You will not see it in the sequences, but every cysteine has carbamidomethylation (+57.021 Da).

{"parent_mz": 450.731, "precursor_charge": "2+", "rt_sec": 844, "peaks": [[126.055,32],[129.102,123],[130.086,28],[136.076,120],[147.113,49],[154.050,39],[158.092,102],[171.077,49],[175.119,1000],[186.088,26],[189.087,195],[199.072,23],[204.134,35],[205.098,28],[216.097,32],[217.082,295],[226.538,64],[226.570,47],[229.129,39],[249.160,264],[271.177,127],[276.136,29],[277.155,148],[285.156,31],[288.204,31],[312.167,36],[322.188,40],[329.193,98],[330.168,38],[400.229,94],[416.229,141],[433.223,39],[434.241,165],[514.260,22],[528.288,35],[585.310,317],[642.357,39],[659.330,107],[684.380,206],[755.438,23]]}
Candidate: SEVGQAPGR (0.99)
Modifications: none | Molecular formula: C36H61N13O14 | Calculated monoisotopic mass: 899.4461 Da | Backbone bonds with an ion: 6 of 8 | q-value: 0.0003 | Protein: Diguanylate cyclase (GGDEF) domain-containing protein (Ferpe_0784, H9UBK8) | Residues the ladder does not order: S1-E2, P7-G8
Assignments: 175.119 y1+; 585.310 y6+; 217.082 b2+; 684.380 y7+; 189.087 a2+; 158.092 y1-NH3+; 329.193 y3+; 400.229 y4+; 312.167 y3-NH3+; 528.288 y5+; 285.156 int(VGQ); 186.088 int(GQ); 199.072 b2-H2O+

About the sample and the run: Organism of origin: Fervidobacterium pennivorans DSM 9078. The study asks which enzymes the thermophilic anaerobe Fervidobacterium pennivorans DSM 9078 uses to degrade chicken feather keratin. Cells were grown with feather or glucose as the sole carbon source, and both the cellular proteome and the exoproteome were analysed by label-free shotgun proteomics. Experimental condition: strain: DSM 9078; genome: CP003260. The proteins underwent trypsin digestion. The instrument in this experiment was Orbitrap Exploris 480.